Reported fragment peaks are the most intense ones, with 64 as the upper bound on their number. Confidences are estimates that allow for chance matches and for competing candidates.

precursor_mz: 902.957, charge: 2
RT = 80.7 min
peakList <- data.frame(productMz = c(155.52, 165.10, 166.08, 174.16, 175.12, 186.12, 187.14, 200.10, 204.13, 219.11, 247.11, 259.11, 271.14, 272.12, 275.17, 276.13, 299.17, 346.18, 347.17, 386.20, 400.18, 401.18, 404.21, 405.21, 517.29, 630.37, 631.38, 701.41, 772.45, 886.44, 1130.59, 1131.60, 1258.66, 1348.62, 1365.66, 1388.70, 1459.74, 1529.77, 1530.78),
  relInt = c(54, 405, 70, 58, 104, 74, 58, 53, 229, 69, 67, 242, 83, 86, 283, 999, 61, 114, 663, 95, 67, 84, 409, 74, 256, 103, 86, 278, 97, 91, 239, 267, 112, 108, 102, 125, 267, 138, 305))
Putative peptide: FQAAEQTEQAALIEAGK - confident, 99%
PTMs: none
Calculated monoisotopic mass: 1803.9003 Da
Share of listed intensity explained: 69%
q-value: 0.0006
Measured neutral mass: 1803.899 Da
Order taken from the database: F1-Q2, A4-E5, T7-Q9, G16-K17
Fragment ions:
b2	276.13
b3	347.17
y4	404.21
y3	275.17
y7	701.41
y11 isotope	1131.60
y5	517.29
b2-17	259.11
y11	1130.59
y2	204.13
y15	1529.77
y12	1258.66
y6	630.37
y8	772.45
y4-18	386.20
internal-AAE	272.12
b4-17	401.18
internal-QAA	271.14
y2-18	186.12
internal-QAAE	400.18
internal-QA	200.10

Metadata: The digest was prepared with trypsin. Instrument: Q Exactive.